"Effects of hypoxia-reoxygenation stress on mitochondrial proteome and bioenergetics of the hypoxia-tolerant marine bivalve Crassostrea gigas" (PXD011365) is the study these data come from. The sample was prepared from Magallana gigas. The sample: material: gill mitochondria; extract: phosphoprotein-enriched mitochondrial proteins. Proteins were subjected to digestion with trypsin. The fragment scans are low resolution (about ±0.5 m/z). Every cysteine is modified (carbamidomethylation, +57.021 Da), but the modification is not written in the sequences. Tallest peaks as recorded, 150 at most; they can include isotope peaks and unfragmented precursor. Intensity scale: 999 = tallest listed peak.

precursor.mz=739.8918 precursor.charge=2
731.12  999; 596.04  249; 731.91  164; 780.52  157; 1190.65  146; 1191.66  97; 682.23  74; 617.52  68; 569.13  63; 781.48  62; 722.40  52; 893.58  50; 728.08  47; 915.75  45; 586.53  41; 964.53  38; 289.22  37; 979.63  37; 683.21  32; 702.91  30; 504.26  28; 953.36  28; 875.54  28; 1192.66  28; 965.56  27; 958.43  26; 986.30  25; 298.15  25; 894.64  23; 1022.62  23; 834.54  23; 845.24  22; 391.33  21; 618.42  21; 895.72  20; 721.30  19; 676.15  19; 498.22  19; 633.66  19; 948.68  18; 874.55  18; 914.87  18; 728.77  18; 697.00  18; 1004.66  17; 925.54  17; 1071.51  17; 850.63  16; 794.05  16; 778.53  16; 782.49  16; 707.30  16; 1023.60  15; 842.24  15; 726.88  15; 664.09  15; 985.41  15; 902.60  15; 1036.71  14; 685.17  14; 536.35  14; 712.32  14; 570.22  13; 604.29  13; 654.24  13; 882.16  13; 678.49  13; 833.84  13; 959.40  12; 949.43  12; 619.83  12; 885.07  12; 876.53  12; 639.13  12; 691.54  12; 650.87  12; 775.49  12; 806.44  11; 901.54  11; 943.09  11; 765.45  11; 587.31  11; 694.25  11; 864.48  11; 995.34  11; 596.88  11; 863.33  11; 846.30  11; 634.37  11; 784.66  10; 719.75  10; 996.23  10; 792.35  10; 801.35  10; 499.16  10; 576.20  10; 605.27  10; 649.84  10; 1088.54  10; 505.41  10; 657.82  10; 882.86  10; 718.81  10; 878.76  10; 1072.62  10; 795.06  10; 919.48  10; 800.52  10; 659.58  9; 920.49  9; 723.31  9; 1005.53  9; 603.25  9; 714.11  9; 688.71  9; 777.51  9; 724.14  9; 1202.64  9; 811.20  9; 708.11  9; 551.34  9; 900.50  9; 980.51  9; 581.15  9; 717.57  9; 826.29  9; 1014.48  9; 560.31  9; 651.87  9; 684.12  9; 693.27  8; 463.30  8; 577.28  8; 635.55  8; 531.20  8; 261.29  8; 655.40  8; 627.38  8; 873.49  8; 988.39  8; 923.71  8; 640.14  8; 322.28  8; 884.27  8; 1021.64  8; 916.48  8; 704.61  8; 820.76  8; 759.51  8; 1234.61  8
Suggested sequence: QCPEAIYLLMLK (99%)
Elemental formula: C67H111N15O18S2
Cleavages seen: 7 of 11
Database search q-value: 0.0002
Identified fragments: 289.22 (b2); 391.33 (y3); 504.26 (y4); 505.41 (y4 isotope); 569.13 (b5-NH3); 570.22 (b5-NH3 isotope); 596.04 (y10^2); 617.52 (y5); 618.42 (y5 isotope); 682.23 (b6-NH3); 683.21 (b6-NH3 isotope); 731.12 (precursor-H2O^2); 780.52 (y6); 781.48 (y6 isotope); 845.24 (b7-NH3); 846.30 (b7-NH3 isotope); 875.54 (y7-H2O); 876.53 (y7-H2O isotope); 893.58 (y7); 894.64 (y7 isotope); 958.43 (b8-NH3); 959.40 (b8-NH3 isotope); 964.53 (y8); 965.56 (y8 isotope); 1190.65 (y10); 1191.66 (y10 isotope)